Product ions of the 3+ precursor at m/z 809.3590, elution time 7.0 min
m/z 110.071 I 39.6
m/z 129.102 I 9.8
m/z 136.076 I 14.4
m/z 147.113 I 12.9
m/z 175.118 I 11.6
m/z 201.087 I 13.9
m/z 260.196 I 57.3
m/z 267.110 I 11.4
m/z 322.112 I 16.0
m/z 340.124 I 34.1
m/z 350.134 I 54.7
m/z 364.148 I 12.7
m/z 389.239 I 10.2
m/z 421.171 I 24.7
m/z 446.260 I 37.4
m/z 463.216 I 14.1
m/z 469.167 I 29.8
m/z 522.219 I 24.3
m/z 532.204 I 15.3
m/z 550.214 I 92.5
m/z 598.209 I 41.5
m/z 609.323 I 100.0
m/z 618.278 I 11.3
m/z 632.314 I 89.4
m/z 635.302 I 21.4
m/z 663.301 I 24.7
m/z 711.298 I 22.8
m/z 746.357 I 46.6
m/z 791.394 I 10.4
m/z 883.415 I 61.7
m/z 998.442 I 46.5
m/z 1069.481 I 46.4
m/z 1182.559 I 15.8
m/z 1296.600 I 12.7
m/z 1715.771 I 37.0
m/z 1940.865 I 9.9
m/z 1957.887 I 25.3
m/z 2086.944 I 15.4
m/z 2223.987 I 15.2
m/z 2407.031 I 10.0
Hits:
1. SDHEELSGSSTNLADHNPSSWR (0.99)
Modified residues: none
Calculated monoisotopic mass: 2425.0531 Da
Mass error: +0.9 ppm
Explained intensity: 52%
Bonds covered: 13 of 21
Precursor neutral mass: 2425.055 Da
Annotation: 110.071 [H immonium] | 175.118 [y1] | 267.110 [internal-HE] | 322.112 [b3-18] | 340.124 [b3] | 469.167 [b4] | 598.209 [b5] | 632.314 [y5] | 711.298 [b6] | 746.357 [y6] | 883.415 [y7] | 998.442 [y8] | 1069.481 [y9] | 1182.559 [y10] | 1296.600 [y11] | 1715.771 [y16] | 1940.865 [y18-17] | 1957.887 [y18] | 2086.944 [y19] | 2223.987 [y20]

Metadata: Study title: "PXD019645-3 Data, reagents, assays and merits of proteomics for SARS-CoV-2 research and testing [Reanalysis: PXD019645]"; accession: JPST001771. Proteins were subjected to digestion with trypsin. Mass spectrometer: Orbitrap Fusion Lumos.